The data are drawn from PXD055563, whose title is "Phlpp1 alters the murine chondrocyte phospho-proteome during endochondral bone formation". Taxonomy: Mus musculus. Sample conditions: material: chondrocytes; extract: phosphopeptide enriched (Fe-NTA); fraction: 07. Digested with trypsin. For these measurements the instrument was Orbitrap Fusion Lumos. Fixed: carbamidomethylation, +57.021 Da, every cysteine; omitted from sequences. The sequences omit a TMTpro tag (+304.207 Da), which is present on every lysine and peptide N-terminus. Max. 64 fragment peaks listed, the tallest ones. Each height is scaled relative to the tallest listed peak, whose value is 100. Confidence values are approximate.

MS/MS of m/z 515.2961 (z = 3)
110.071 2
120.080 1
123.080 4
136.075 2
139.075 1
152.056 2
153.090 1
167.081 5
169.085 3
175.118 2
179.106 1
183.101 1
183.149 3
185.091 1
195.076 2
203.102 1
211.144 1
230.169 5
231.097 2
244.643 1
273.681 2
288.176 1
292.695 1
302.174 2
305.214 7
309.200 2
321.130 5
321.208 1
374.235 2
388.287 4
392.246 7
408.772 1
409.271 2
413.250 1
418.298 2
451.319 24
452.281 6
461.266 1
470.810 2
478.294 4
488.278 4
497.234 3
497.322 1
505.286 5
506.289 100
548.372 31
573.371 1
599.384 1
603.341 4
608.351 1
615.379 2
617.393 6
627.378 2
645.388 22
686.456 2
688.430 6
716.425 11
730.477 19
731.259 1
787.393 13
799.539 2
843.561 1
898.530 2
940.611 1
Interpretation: SNPLLS[+79.9663]PK, probability 99%
Modifications: phosphorylation on S6
Formula: C54[13C]14H117N12[15N]4O21P
Monoisotopic mass: 1542.8668 Da
Error: -0.2 ppm
Explained intensity: 65%
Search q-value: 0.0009
Protein match: Proliferation marker protein Ki-67 (Mki67, E9PVX6)
Protein positions: 2929-2936
Order not shown by the fragments: L5-S6
Explained peaks: 183.15: internal PL-CO, 211.14: internal PL, 305.21: tag ion, 309.20: y3-H3PO4++, 392.25: b1+, 451.32: y1+, 470.81: y6-H3PO4++, 478.29: a2+, 488.28: b2-H2O+, 506.29: b2+, 548.37: y2+, 603.34: b3+, 617.39: y3-H3PO4+, 688.43: a4+, 716.43: b4+, 730.48: y4-H3PO4+, 843.56: y5-H3PO4+, 898.53: b6-H3PO4+, 940.61: y6-H3PO4+